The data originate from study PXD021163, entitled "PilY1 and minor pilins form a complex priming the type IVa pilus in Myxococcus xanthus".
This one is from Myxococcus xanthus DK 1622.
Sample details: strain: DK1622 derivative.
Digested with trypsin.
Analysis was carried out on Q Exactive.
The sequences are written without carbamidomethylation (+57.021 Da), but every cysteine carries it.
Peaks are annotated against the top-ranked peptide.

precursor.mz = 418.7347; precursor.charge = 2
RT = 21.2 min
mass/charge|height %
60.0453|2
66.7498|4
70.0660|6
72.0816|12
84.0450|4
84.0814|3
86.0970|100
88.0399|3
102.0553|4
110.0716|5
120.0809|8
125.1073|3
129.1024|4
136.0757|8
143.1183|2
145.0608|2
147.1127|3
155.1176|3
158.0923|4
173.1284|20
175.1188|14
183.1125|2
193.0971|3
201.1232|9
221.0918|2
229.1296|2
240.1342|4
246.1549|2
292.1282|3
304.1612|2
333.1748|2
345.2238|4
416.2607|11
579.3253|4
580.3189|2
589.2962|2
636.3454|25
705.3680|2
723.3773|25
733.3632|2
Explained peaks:
- 60.0453: imm S
- 72.0816: imm V
- 86.0970: imm L/I
- 136.0757: imm Y
- 145.0608: internal-SG
- 158.0923: y1-NH3
- 173.1284: a2
- 175.1188: y1
- 183.1125: b2-H2O
- 193.0971: internal-GY-CO
- 201.1232: b2
- 221.0918: internal-GY
- 229.1296: y2-NH3
- 240.1342: b3-H2O
- 246.1549: y2
- 292.1282: internal-GYA
- 345.2238: y3
- 416.2607: y4
- 579.3253: y5
- 636.3454: y6
- 705.3680: y7-H2O
- 723.3773: y7
Peptide call: LSGYAVAR (prob. 0.99)
PTMs: none | Molecular formula: C37H61N11O11 | Theoretical neutral mass: 835.4552 Da | Backbone bonds with an ion: 7 of 7 | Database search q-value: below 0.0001 | From protein: Lipoprotein (MXAN_2160, Q1DAE0) | Residues: 466-473 | Taxon: Myxococcus xanthus | Precursor neutral mass: 835.455 Da